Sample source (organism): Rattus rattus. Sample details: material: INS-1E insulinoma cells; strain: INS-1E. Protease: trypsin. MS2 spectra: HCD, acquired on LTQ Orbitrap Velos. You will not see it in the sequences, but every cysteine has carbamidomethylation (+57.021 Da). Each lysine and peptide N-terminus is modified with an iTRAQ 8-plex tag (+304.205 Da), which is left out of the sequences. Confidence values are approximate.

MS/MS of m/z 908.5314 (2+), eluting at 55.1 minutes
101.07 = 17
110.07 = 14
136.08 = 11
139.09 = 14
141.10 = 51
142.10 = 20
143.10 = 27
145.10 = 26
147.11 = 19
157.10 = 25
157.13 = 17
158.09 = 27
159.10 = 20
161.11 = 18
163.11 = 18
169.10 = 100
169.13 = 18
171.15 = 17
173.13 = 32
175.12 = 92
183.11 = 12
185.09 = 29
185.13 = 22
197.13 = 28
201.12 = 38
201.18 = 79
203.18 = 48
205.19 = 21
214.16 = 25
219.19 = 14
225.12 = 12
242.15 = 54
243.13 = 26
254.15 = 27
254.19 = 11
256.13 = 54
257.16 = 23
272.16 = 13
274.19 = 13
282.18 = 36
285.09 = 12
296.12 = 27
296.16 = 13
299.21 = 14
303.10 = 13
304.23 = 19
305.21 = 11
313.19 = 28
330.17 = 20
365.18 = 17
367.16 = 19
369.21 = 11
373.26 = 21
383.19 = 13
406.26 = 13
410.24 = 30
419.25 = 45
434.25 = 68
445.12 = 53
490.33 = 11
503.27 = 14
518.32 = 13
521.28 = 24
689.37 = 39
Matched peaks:
| m/z | ion |
|---|---|
| 175.12 | y1 +R |
| 274.19 | y2 +V |
| 373.26 | y3 +V |
| 434.25 | b1 +E |
| 521.28 | b2 +S |
| 689.37 | b4 +PA |
| 158.09 | y1-NH3 |
| 257.16 | y2-NH3 |
| 503.27 | b2-H2O |
| 406.26 | a1 |
| 101.07 | Imm-Q |
| 305.21 | tag ion |
Interpretation: ESPAIQLASLEVVR
Confidence in the match: probable, 90%
Chemical formula: C73[13C]7H138N21[15N]O25
Theoretical neutral mass: 1815.0409 Da
Explained intensity: 21%
Bonds covered: 6 of 13
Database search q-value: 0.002
Observed mass: 1815.048 Da
Residues the ladder does not order: P3-A4, I5-E11